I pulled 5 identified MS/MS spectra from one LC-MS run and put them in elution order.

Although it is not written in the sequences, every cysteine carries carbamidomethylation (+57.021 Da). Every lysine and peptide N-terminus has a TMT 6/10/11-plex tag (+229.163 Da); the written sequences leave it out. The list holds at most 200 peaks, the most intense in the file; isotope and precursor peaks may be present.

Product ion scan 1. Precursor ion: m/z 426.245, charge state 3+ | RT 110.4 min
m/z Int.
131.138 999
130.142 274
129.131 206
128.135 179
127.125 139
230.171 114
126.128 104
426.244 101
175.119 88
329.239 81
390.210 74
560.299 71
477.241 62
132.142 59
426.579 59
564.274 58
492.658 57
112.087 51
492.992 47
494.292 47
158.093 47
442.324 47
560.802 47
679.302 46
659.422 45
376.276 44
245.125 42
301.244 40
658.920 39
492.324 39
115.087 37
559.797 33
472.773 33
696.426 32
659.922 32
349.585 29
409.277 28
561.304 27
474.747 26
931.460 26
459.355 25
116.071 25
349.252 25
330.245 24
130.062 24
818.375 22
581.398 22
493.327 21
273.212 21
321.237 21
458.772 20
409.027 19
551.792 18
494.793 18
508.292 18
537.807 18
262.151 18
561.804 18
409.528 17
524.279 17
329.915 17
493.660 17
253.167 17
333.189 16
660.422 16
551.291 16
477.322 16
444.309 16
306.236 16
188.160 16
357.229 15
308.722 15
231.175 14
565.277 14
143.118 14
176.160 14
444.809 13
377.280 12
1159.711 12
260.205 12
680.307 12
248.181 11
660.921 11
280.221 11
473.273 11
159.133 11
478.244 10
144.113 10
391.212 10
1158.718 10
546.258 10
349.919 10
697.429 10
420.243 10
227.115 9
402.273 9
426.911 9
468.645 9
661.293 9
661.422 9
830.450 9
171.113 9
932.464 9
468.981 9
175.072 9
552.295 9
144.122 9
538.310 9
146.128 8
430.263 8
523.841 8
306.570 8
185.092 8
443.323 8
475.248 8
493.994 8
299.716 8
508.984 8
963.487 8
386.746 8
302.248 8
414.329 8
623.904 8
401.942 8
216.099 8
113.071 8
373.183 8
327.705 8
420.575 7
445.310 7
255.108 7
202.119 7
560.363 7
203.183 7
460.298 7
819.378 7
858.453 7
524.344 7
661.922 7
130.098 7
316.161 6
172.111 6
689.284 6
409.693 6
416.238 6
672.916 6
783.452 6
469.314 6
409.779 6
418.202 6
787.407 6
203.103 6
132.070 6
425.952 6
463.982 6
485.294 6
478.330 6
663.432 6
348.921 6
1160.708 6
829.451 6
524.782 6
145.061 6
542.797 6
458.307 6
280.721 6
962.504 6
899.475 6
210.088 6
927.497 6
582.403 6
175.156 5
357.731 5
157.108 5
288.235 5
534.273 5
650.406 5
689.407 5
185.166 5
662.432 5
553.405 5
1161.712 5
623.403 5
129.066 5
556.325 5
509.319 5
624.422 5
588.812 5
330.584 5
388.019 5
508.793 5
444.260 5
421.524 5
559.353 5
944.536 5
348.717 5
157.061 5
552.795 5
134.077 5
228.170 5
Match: VLRDSSGASR (confidence 0.99)
Theoretical neutral mass: 1275.7098 Da
Bond coverage: 9 of 9
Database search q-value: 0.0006
Protein match: RNA-binding motif, single-stranded-interacting protein 1 (Rbms1, Q91W59)
Measured neutral mass: 1275.713 Da
Annotation:
  131.138 reporter
  130.142 reporter
  129.131 reporter
  128.135 reporter
  127.125 reporter
  230.171 whole tag
  126.128 reporter
  426.244 precursor³⁺
  175.119 y(1)
  329.239 b(1)
  390.210 y(4)
  477.241 y(5)
  132.142 reporter iso1
  426.579 precursor³⁺ iso1
  564.274 y(6)
  112.087 immonium R-NH3
  158.093 y(1)-NH3
  442.324 b(2)
  679.302 y(7)
  245.125 y(2)-NH3
  301.244 a(1)
  472.773 b(7)²⁺
  696.426 b(4)-NH3
  474.747 y(9)²⁺
  931.460 y(9)-NH3
  330.245 b(1) iso1
  818.375 y(8)-NH3
  581.398 b(3)-NH3
  508.292 b(8)²⁺
  262.151 y(2)
  333.189 y(3)
  357.229 b(4)²⁺
  231.175 whole tag iso1
  565.277 y(6) iso1
  680.307 y(7) iso1
  473.273 b(7)²⁺ iso1
  478.244 y(5) iso1
  391.212 y(4) iso1
  697.429 b(4)-NH3 iso1
  420.243 precursor-H2O³⁺
  426.911 precursor³⁺ iso2
  661.293 y(7)-H2O
  932.464 y(9)-NH3 iso1
  175.072 internal-SS
  443.323 b(2) iso1
  475.248 y(9)²⁺ iso1
  299.716 b(3)²⁺
  302.248 a(1) iso1
  414.329 a(2)
  216.099 internal-SGA
  373.183 y(4)-NH3
  420.575 precursor-H2O³⁺ iso1
  819.378 y(8)-NH3 iso1
  316.161 y(3)-NH3
  409.693 y(8)-NH3²⁺
  783.452 b(5)-NH3
  418.202 y(8)²⁺
  145.061 internal-SG
  542.797 b(9)-H2O²⁺
  582.403 b(3)-NH3 iso1
  357.731 b(4)²⁺ iso1
  157.108 y(1)-H2O
  129.066 internal-GA
  508.793 b(8)²⁺ iso1
  444.260 b(6)²⁺
  944.536 b(7)
  348.717 b(4)-NH3²⁺
  157.061 internal-SS-H2O

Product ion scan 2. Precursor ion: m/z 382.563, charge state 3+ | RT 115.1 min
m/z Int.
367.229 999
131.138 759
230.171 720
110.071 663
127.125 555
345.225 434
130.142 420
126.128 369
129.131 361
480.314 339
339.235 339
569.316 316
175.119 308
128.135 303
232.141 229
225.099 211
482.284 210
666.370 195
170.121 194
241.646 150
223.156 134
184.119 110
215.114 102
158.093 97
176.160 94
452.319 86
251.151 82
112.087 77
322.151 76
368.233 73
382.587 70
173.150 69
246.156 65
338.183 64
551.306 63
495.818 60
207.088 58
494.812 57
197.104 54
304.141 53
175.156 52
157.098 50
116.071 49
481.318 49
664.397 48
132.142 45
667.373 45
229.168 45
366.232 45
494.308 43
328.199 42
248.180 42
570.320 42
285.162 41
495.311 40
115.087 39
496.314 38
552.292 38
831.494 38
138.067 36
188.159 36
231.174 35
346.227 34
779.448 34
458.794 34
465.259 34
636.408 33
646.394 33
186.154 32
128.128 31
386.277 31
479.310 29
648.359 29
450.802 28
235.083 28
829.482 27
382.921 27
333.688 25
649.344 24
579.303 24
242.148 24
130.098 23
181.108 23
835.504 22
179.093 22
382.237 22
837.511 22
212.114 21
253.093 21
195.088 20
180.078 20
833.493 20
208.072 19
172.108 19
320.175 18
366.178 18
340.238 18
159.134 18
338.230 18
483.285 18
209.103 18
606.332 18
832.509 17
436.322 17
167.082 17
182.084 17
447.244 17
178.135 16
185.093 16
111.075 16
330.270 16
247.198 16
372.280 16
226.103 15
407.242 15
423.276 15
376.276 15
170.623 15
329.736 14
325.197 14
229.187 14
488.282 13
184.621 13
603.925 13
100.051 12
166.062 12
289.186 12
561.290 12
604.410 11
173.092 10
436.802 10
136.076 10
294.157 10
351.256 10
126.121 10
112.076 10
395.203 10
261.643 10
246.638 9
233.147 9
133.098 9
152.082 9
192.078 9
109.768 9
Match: HLPSHIGR (confidence 0.99)
Theoretical neutral mass: 1144.6668 Da
Bond coverage: 7 of 7
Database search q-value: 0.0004
Protein match: Ribosomal L1 domain-containing protein 1 (Rsl1d1, Q8BVY0)
Measured neutral mass: 1144.667 Da
Annotation:
  367.229 b(1)
  131.138 reporter
  230.171 whole tag
  110.071 immonium H
  127.125 reporter
  345.225 y(3)
  130.142 reporter
  126.128 reporter
  129.131 reporter
  480.314 b(2)
  339.235 a(1)
  569.316 y(5)
  175.119 y(1)
  128.135 reporter
  232.141 y(2)
  225.099 internal-SH
  482.284 y(4)
  666.370 y(6)
  241.646 y(4)²⁺
  223.156 internal-HI-CO
  184.119 b(1)²⁺
  215.114 y(2)-NH3
  158.093 y(1)-NH3
  452.319 a(2)
  251.151 internal-HI
  112.087 immonium R-NH3
  322.151 internal-PSH
  368.233 b(1) iso1
  338.183 internal-SHI
  551.306 y(5)-H2O
  207.088 internal-SH-H2O
  197.104 internal-SH-CO
  304.141 internal-PSH-H2O
  157.098 internal-PS-CO
  481.318 b(2) iso1
  664.397 b(4)
  132.142 reporter iso1
  667.373 y(6) iso1
  328.199 y(3)-NH3
  570.320 y(5) iso1
  285.162 y(5)²⁺
  552.292 y(5)-NH3
  231.174 whole tag iso1
  346.227 y(3) iso1
  779.448 y(7)
  465.259 y(4)-NH3
  636.408 a(4)
  646.394 b(4)-H2O
  128.128 reporter
  648.359 y(6)-H2O
  333.688 y(6)²⁺
  649.344 y(6)-NH3
  242.148 y(4)²⁺ iso1
  320.175 internal-SHI-H2O
  340.238 a(1) iso1
  483.285 y(4) iso1
  167.082 internal-PS-H2O
  185.093 internal-PS
  111.075 immonium H iso1
  226.103 internal-SH iso1
  184.621 b(1)²⁺ iso1
  289.186 b(3)²⁺
  126.121 reporter
  395.203 internal-SHIG
  233.147 y(2) iso1

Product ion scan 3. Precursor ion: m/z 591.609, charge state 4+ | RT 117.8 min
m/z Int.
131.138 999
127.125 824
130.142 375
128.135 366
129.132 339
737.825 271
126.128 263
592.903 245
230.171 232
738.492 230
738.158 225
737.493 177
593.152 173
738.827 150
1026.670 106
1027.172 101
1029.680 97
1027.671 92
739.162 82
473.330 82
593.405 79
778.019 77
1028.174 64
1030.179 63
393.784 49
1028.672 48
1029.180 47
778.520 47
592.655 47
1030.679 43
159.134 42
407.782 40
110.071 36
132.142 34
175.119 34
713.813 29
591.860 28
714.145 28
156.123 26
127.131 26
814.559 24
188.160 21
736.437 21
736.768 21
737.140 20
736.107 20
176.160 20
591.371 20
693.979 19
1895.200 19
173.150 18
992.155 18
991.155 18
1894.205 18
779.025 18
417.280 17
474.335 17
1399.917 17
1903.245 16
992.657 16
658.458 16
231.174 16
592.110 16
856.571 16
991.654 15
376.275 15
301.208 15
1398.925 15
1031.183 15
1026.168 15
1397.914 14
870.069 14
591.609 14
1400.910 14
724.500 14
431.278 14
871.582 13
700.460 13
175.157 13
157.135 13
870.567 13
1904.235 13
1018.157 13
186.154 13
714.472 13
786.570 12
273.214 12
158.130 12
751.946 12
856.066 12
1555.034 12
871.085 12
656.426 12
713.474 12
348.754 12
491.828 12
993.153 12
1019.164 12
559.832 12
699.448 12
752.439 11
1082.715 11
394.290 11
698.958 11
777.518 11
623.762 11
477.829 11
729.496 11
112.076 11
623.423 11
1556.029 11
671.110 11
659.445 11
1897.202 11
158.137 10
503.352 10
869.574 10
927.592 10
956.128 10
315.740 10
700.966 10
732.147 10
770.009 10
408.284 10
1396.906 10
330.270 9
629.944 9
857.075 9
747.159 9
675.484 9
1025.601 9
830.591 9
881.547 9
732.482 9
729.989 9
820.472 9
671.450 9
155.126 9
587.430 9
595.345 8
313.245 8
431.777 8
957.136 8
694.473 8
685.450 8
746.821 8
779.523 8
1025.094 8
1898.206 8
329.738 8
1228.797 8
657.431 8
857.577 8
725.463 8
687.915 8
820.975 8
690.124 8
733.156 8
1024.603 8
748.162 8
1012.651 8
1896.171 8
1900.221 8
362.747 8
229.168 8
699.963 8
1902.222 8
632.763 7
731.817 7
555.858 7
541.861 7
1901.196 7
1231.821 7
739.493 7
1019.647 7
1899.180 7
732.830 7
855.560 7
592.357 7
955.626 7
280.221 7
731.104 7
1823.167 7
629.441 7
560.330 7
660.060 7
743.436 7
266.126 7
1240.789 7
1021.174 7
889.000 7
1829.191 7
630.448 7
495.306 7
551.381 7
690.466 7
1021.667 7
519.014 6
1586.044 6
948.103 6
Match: KHHQEALSTKEVIR (confidence 0.90)
Theoretical neutral mass: 2362.4053 Da
Bond coverage: 7 of 13
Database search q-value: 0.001
Protein match: Myb-binding protein 1A (Mybbp1a, Q7TPV4)
Measured neutral mass: 2362.407 Da
Annotation:
  131.138 reporter
  127.125 reporter
  130.142 reporter
  128.135 reporter
  129.132 reporter
  126.128 reporter
  230.171 whole tag
  110.071 immonium H
  132.142 reporter iso1
  175.119 y(1)
  591.860 precursor⁴⁺ iso1
  127.131 reporter
  231.174 whole tag iso1
  592.110 precursor⁴⁺ iso2
  591.609 precursor⁴⁺
  724.500 b(2)
  431.278 b(3)²⁺
  751.946 y(11)²⁺
  559.832 b(5)²⁺
  820.472 y(12)²⁺
  587.430 b(1)
  595.345 b(6)²⁺
  431.777 b(3)²⁺ iso1
  687.915 y(10)²⁺
  820.975 y(12)²⁺ iso1
  362.747 b(2)²⁺
  855.560 y(5)-H2O
  592.357 precursor⁴⁺ iso3
  560.330 b(5)²⁺ iso1
  743.436 y(11)-NH3²⁺
  889.000 y(13)²⁺
  495.306 b(4)²⁺

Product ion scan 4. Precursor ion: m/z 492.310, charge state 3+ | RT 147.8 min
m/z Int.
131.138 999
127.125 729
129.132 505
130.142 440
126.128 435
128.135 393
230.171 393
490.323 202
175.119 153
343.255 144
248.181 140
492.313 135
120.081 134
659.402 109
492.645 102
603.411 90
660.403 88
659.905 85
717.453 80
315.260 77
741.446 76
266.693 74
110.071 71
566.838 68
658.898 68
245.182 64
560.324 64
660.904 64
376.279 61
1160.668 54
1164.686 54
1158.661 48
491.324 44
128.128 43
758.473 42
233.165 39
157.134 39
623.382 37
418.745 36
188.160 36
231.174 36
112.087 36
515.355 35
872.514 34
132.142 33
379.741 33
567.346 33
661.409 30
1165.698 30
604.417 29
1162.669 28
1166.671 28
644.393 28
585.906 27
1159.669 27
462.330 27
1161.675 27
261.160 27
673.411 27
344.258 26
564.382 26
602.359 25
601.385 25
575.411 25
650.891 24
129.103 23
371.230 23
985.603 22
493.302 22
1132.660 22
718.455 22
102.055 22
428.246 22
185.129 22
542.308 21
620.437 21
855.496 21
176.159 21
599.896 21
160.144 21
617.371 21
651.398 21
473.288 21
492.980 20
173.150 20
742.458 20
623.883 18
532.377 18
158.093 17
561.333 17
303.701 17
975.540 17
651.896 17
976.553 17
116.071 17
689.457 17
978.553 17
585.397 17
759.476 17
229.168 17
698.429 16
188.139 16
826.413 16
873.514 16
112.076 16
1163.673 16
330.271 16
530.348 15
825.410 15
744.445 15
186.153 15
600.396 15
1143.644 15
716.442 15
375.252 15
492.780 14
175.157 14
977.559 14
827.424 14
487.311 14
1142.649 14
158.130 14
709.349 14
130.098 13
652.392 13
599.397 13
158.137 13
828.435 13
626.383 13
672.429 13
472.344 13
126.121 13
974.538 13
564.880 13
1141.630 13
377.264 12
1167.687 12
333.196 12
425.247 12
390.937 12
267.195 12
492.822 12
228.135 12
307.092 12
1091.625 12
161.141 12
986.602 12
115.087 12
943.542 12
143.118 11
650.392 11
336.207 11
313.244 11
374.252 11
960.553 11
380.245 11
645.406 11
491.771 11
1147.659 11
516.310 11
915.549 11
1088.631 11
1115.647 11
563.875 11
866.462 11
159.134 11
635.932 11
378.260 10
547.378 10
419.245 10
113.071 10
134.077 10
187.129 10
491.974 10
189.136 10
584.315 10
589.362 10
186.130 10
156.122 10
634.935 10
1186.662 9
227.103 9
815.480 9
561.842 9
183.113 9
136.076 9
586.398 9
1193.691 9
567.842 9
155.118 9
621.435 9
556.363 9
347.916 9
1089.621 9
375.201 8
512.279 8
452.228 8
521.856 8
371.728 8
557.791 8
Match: IFLNPEKR (confidence 0.99)
Theoretical neutral mass: 1473.9073 Da
Bond coverage: 6 of 7
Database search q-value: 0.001
Measured neutral mass: 1473.908 Da
Annotation:
  131.138 reporter
  127.125 reporter
  129.132 reporter
  130.142 reporter
  126.128 reporter
  128.135 reporter
  230.171 whole tag
  490.323 b(2)
  175.119 y(1)
  343.255 b(1)
  492.313 precursor³⁺
  120.081 immonium F
  492.645 precursor³⁺ iso1
  603.411 b(3)
  717.453 b(4)
  315.260 a(1)
  741.446 y(4)-NH3
  266.693 y(2)²⁺
  566.838 y(7)²⁺
  491.324 b(2) iso1
  128.128 reporter
  758.473 y(4)
  231.174 whole tag iso1
  112.087 immonium R-NH3
  515.355 y(2)-NH3
  872.514 y(5)
  132.142 reporter iso1
  379.741 y(4)²⁺
  604.417 b(3) iso1
  644.393 y(3)-NH3
  462.330 a(2)
  344.258 b(1) iso1
  575.411 a(3)
  371.230 y(4)-NH3²⁺
  985.603 y(6)
  1132.660 y(7)
  718.455 b(4) iso1
  102.055 immonium E
  428.246 y(5)-NH3²⁺
  855.496 y(5)-NH3
  492.980 precursor³⁺ iso2
  532.377 y(2)
  158.093 y(1)-NH3
  689.457 a(4)
  585.397 b(3)-H2O
  759.476 y(4) iso1
  873.514 y(5) iso1
  126.121 reporter
  267.195 y(2)²⁺ iso1
  986.602 y(6) iso1
  943.542 b(6)
  380.245 y(4)²⁺ iso1
  915.549 a(6)
  1115.647 y(7)-NH3
  586.398 b(3)-H2O iso1
  375.201 internal-FLN
  371.728 y(4)-NH3²⁺ iso1

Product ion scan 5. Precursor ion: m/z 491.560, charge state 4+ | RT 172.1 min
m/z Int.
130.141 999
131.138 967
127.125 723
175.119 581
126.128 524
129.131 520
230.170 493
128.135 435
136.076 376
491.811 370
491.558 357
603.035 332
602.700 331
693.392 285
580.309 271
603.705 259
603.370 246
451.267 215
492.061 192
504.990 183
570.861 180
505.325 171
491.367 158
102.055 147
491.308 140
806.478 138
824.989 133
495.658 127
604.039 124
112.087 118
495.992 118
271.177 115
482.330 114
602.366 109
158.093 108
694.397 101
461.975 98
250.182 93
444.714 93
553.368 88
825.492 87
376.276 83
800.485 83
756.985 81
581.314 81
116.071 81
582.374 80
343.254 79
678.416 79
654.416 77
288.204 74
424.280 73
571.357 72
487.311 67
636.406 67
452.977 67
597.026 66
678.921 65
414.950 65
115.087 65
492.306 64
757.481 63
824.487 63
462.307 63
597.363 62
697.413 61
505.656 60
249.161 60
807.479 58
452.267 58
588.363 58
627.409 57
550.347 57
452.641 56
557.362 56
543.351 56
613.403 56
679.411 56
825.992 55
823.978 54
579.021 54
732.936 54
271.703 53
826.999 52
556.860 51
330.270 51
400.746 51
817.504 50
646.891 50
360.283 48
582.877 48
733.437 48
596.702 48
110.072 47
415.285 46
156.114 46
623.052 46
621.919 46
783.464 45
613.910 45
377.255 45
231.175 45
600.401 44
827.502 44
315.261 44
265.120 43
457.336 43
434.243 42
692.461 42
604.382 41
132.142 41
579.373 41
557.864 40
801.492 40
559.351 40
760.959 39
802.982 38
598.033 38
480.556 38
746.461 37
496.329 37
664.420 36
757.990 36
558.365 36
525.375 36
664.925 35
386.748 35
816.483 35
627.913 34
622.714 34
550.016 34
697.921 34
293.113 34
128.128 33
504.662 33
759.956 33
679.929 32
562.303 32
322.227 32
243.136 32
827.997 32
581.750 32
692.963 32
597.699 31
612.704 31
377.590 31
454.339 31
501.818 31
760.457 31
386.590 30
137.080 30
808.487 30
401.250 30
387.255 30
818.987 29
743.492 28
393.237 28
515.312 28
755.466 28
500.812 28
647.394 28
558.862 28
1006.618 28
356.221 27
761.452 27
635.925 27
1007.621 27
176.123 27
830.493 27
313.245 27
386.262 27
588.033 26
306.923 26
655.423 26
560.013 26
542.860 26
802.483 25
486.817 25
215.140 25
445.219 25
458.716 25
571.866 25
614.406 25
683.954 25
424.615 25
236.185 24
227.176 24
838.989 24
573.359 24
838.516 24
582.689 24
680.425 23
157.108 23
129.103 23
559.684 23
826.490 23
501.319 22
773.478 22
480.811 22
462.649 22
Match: LRATEKLLEYLR (confidence 0.99)
Theoretical neutral mass: 1962.2032 Da
Bond coverage: 11 of 11
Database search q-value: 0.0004
Protein match: Myb-binding protein 1A (Mybbp1a, Q7TPV4)
Measured neutral mass: 1962.211 Da
Annotation:
  130.141 reporter
  131.138 reporter
  127.125 reporter
  175.119 y(1)
  126.128 reporter
  129.131 reporter
  230.170 whole tag
  128.135 reporter
  136.076 immonium Y
  491.811 precursor⁴⁺ iso1
  491.558 precursor⁴⁺
  693.392 y(5)
  580.309 y(4)
  451.267 y(3)
  492.061 precursor⁴⁺ iso2
  504.990 b(9)³⁺
  570.861 b(6)-NH3²⁺
  505.325 b(9)³⁺ iso1
  102.055 immonium E
  806.478 y(6)
  112.087 immonium R-NH3
  271.177 y(2)-NH3
  482.330 b(2)-NH3
  158.093 y(1)-NH3
  694.397 y(5) iso1
  461.975 b(8)³⁺
  250.182 b(2)²⁺
  553.368 b(3)-NH3
  800.485 b(5)
  756.985 b(9)²⁺
  581.314 y(4) iso1
  582.374 y(7)²⁺
  343.254 b(1)
  654.416 b(4)-NH3
  288.204 y(2)
  424.280 b(7)³⁺
  487.311 internal-EK
  757.481 b(9)²⁺ iso1
  462.307 b(8)³⁺ iso1
  697.413 y(9)²⁺
  505.656 b(9)³⁺ iso2
  807.479 y(6) iso1
  452.267 y(3) iso1
  627.409 b(7)-NH3²⁺
  732.936 y(10)²⁺
  400.746 b(5)²⁺
  646.891 y(8)²⁺
  582.877 y(7)²⁺ iso1
  733.437 y(10)²⁺ iso1
  783.464 b(5)-NH3
  231.175 whole tag iso1
  315.261 a(1)
  265.120 internal-EY-CO
  434.243 y(3)-NH3
  692.461 b(8)²⁺
  132.142 reporter iso1
  579.373 b(6)²⁺
  801.492 b(5) iso1
  559.351 b(10)³⁺
  802.982 y(11)-NH3²⁺ iso1
  627.913 b(7)-NH3²⁺ iso1
  697.921 y(9)²⁺ iso1
  293.113 internal-EY
  128.128 reporter
  562.303 y(4)-H2O
  243.136 internal-LE
  692.963 b(8)²⁺ iso1
  386.590 b(6)³⁺
  137.080 immonium Y iso1
  808.487 y(6) iso2
  401.250 b(5)²⁺ iso1
  647.394 y(8)²⁺ iso1
  356.221 internal-LLE
  176.123 y(1) iso1
  655.423 b(4)-NH3 iso1
  802.483 y(11)-NH3²⁺
  215.140 internal-LE-CO
  683.954 b(8)-NH3²⁺
  424.615 b(7)³⁺ iso1
  227.176 internal-LL
  838.516 b(10)²⁺
  157.108 y(1)-H2O
  559.684 b(10)³⁺ iso1

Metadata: The sample derives from Mus musculus. The study asks how a stem-loop in the 5' UTR of mouse Hoxa9 mRNA recruits ribosomes through rRNA expansion segment ES9S. RNA-protein complexes were pulled down with 4xS1m-aptamer fusion RNAs (Hoxa9 elements P3 and P4 in C3H/10T1/2 cell lysate; Hoxa9 IRES180 and an unrelated viral IRES in E11.5 embryo lysate) against an aptamer-only control, and quantified by TMT 6plex. Experimental condition: strain: C3H/10T1/2; material: cell lysate; extract: 4xS1m aptamer RNA pulldown, RNase A eluate. Proteolytic enzyme: trypsin. Peptides were fragmented with HCD and the spectra were recorded on LTQ Orbitrap Elite.